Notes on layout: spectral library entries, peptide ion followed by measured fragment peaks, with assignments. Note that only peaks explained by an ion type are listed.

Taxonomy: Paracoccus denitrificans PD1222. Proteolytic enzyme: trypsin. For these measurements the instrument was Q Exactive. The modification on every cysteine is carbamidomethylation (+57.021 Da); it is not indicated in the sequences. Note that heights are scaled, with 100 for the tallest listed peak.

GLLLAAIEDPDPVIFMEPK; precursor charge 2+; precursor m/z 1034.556
	143.1187 / 7 a2
	157.1334 / 7 internal-LA-28
	171.1132 / 18 b2
	185.1289 / 13 internal-LA
	197.1284 / 6 internal-PV
	199.1800 / 6 internal-LL-28
	227.1748 / 7 internal-LL
	244.1666 / 42 y2
	256.1651 / 18 internal-LAA
	284.1970 / 99 b3
	310.2131 / 22 internal-PVI
	355.1988 / 8 y3-18
	369.2491 / 6 internal-LLAA
	373.2069 / 7 y3
	397.2812 / 21 b4
	409.2097 / 8 internal-PDPV
	440.3253 / 25 a5
	468.3193 / 46 b5
	504.2480 / 9 y4
	511.3599 / 32 a6
	521.3469 / 5 b6-18
	522.2933 / 14 internal-PDPVI
	539.3572 / 76 b6
	651.3190 / 38 y5
	669.3633 / 6 internal-PDPVIF
	717.3664 / 18 internal-PVIFME
	764.4022 / 8 y6
	960.5195 / 57 y8
	1172.6014 / 100 y10
	1287.6323 / 30 y11
	1416.6742 / 44 y12
	1529.7664 / 34 y13
	1600.8002 / 27 y14
	1671.8481 / 7 y15
Conf.: secure